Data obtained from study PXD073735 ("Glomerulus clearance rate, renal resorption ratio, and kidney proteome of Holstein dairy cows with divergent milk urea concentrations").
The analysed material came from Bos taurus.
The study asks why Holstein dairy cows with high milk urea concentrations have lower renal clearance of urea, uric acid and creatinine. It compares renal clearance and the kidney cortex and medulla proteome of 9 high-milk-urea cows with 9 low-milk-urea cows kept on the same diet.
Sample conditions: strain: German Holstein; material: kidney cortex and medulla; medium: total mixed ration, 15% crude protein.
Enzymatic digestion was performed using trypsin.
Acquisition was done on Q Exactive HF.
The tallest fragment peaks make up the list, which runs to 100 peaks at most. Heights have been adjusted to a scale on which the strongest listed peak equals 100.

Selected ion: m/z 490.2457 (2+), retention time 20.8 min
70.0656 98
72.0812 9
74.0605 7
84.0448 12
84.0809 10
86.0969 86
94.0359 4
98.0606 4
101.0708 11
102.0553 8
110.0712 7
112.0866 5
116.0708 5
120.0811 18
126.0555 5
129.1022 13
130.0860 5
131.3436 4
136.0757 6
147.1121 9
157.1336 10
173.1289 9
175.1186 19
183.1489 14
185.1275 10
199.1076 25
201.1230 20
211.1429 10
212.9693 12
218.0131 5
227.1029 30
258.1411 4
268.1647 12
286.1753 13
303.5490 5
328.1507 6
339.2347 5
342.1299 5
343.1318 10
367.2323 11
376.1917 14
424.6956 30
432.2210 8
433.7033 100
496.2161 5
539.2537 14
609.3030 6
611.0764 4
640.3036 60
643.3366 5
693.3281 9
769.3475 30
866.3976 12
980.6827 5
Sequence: LPETYSNR - 99%
Modified residues: none
Monoisotopic mass: 978.4771 Da
Mass error: -0.2 ppm
Matched intensity: 68%
Bond coverage: 6 of 7
Order not fixed by the main ion series: S6-N7
Annotated peaks:
433.7033 → y7^2
70.0656 → P immonium
86.0969 → L/I immonium
640.3036 → y5
769.3475 → y6
227.1029 → int. PE
424.6956 → y7-H2O^2
199.1076 → int. PE-CO
175.1186 → y1
539.2537 → y4
183.1489 → a2
376.1917 → y3
866.3976 → y7
84.0448 → E-H2O immonium
211.1429 → b2
102.0553 → E immonium
74.0605 → T immonium
328.1507 → int. PET
136.0757 → Y immonium
112.0866 → R-NH3 immonium